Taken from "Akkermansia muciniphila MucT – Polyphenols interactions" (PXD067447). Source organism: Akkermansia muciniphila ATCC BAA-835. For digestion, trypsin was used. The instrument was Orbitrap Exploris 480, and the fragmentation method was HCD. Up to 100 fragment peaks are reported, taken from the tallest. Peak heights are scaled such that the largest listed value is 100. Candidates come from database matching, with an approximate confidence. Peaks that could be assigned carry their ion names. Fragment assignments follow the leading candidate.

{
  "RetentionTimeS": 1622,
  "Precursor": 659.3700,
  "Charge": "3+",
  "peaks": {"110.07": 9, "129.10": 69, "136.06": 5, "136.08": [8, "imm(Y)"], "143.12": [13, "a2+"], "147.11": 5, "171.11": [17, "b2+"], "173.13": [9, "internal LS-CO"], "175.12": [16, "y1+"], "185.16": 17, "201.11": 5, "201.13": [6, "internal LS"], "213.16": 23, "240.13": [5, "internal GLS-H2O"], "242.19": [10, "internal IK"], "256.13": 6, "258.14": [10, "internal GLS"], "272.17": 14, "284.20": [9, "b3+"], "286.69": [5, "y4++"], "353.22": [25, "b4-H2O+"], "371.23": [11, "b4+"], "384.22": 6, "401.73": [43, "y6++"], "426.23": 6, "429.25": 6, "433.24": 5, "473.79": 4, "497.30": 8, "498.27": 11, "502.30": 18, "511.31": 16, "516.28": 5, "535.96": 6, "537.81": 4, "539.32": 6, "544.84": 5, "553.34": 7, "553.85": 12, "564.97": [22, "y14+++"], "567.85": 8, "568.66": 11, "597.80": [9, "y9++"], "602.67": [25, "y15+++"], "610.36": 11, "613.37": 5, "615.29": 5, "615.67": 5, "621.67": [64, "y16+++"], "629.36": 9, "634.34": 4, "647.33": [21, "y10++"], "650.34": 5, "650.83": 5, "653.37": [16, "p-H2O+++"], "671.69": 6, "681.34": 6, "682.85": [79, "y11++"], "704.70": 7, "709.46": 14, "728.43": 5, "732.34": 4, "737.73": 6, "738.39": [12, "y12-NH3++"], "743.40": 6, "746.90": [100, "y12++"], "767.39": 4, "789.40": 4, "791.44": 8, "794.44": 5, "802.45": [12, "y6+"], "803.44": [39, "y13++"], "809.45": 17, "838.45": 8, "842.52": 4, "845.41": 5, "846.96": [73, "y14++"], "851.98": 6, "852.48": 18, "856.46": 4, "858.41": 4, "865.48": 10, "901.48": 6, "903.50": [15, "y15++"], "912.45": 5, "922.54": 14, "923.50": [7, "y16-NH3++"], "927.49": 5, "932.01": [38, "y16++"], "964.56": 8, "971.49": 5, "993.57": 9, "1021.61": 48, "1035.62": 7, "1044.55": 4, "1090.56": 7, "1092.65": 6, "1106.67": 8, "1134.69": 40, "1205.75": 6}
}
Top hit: IGLSIKAVNYDTEQLRR (0.99)
Mods: none
Elemental formula: C86H146N26O27
Precursor mass error: +1.6 ppm
Share of listed intensity explained: 52%
Neutral mass: 1975.088 Da